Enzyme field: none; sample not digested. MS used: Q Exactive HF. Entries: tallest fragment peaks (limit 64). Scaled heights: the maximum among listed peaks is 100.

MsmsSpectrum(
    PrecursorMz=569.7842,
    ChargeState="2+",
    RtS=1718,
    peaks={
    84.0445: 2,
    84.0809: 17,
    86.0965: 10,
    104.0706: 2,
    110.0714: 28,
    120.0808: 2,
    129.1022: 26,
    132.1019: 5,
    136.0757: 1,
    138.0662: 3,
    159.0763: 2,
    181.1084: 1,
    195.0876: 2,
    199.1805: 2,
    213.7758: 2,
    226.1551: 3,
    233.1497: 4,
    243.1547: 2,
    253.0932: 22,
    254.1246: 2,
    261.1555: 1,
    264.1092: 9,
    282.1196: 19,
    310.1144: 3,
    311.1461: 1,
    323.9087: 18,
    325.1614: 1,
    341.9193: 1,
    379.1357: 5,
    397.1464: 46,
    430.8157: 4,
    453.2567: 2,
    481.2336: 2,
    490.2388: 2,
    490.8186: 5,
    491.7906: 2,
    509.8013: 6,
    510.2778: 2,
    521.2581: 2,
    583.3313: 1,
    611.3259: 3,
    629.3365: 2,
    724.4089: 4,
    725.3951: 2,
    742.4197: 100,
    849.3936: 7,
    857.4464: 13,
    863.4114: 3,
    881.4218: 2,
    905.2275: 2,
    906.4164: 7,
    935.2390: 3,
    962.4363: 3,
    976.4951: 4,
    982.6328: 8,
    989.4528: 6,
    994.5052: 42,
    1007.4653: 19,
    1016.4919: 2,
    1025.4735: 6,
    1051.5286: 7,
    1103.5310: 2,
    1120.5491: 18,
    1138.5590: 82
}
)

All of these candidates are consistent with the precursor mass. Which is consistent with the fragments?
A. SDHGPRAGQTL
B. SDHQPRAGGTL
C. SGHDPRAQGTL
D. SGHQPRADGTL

Option C. b and y ions matched: 7 for A, 6 for B, 11 for C and 9 for D.

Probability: 0.99
Explained peaks:
132.1019 → y1
233.1497 → y2
742.4197 → y7
857.4464 → y8
994.5052 → y9
1051.5286 → y10
282.1196 → b3
397.1464 → b4
849.3936 → b8
906.4164 → b9
1007.4653 → b10
724.4089 → y7-18
725.3951 → y7-17
976.4951 → y9-18
264.1092 → b3-18
379.1357 → b4-18
989.4528 → b10-18
254.1246 → a3
1138.5590 → prec
159.0763 → GT internal
195.0876 → GH internal
253.0932 → HD internal
310.1144 → GHD internal
453.2567 → PRAQ internal
510.2778 → PRAQG internal
611.3259 → PRAQGT internal
84.0445 → immonium Q-17
86.0965 → immonium L/I
110.0714 → immonium H